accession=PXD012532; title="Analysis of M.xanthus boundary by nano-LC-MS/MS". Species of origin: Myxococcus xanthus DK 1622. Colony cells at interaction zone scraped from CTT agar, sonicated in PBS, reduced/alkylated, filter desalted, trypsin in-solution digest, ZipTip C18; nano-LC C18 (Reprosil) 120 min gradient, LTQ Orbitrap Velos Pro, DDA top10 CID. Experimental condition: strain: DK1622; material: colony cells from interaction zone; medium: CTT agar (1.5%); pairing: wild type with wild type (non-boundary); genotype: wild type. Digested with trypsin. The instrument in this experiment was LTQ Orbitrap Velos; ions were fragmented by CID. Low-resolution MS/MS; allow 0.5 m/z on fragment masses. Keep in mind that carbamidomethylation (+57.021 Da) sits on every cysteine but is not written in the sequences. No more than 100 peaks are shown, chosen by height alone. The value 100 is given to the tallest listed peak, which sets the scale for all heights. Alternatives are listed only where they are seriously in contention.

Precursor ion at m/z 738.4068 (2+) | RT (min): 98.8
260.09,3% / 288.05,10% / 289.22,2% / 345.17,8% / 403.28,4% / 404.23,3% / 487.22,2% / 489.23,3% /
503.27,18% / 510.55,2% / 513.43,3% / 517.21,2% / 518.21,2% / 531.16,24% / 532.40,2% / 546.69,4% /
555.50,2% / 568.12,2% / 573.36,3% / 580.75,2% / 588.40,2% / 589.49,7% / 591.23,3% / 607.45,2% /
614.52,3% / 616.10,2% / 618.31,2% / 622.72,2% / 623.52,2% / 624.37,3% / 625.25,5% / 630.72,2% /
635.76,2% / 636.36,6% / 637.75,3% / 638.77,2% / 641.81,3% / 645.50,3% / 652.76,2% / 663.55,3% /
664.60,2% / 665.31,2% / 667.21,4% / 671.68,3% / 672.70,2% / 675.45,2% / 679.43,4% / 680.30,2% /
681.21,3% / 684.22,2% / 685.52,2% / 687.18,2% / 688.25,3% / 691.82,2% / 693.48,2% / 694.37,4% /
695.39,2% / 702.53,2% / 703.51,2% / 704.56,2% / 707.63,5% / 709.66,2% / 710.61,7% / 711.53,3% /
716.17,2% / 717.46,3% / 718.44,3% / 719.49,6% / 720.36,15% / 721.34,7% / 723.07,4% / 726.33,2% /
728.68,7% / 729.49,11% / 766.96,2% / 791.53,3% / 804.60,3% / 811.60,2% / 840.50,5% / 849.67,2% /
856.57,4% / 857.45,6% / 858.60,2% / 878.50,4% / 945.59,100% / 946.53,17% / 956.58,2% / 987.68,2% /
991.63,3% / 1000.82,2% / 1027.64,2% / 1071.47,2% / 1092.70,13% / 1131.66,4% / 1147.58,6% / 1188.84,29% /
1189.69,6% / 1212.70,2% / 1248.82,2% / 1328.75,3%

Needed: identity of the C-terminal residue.
Lysine, symbol K.

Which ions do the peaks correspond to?
288.05: b2 | 345.17: b3 | 489.23: y5 | 503.27: a4 | 531.16: b4 | 618.31: y6-H2O | 636.36: y6 | 717.46: y7-H2O | 718.44: y7-NH3 | 729.49: precursor-H2O++ | 840.50: b7 | 945.59: y9 | 946.53: y9 M+1 | 1188.84: y11 | 1189.69: y11 M+1

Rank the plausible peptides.
TWGWPLVFTAGLK [confident, 99%]